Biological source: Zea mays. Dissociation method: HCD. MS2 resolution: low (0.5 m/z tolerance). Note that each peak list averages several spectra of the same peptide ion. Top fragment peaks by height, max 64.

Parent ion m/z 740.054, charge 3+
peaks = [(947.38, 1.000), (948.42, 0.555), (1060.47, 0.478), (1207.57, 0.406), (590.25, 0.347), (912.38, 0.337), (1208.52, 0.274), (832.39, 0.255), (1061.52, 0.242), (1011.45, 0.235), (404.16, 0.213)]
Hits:
1) VADELSPSIVFIDEIDAVGTK (probable)
Mods: none; Chemical formula: C99H160N22O35; Intensity explained: 100%; Stretches of unproven order: V1-I9, E14-I15, D16-A17, V18-K21
Assigned peaks: y4 at 404.16; y6 at 590.25; y8 at 832.39; b9 at 912.38; y9 at 947.38; y9 M+1 at 948.42; b10 at 1011.45; y10 at 1060.47; y10 M+1 at 1061.52; y11 at 1207.57; y11 M+1 at 1208.52